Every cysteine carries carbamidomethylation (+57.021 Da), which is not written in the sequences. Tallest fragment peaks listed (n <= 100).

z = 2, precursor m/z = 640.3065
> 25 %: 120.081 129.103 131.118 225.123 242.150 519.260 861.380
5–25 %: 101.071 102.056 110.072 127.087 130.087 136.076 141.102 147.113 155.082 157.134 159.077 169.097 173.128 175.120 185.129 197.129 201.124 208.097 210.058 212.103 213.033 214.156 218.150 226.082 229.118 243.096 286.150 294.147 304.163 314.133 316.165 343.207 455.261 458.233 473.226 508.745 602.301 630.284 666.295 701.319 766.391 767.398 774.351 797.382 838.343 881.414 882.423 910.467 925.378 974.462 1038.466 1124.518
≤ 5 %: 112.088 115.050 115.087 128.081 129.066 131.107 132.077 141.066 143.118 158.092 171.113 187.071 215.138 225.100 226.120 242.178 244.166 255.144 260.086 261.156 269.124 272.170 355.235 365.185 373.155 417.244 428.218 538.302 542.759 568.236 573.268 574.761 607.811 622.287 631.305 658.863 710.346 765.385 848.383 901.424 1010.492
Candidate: LQISGDM[+15.9949]PGAM[+15.9949]K (confidence 99%)
Chemical formula: C52H90N14O19S2 | Theoretical neutral mass: 1278.5948 Da | Precursor mass error: +2.8 ppm | Share of listed intensity explained: 42% | Bond coverage: 8 of 11 | Species: Caenorhabditis elegans | Precursor neutral mass: 1278.598 Da | Stretches of unproven order: L1-Q2, G5-D6, P8-G9
Ions assigned: 242.15 -> b2 | 519.26 -> y5 | 129.10 -> y1-18 | 861.38 -> y9-64 | 225.12 -> b2-17 | 974.46 -> y10-64 | 147.11 -> y1 | 925.38 -> y9 | 455.26 -> y5-64 | 1038.47 -> y10 | 130.09 -> y1-17 | 214.16 -> a2 | 774.35 -> y8-64 | 602.30 -> y6-64 | 101.07 -> imm(Q) | 838.34 -> y8 | 666.30 -> y6 | 294.15 -> y2 | 574.76 -> y11-18(2+) | 631.31 -> precursor-18(2+) | 355.24 -> b3 | 365.19 -> y3 | 226.12 -> int. PGA | 373.16 -> int. M[+15.9949]PGA | 260.09 -> int. SGD

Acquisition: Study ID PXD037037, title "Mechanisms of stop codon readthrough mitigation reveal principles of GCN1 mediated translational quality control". Organisms in this study: Caenorhabditis elegans and Homo sapiens. The peptides come from proteins digested with trypsin. Recorded with HCD fragmentation (instrument: Q Exactive HF).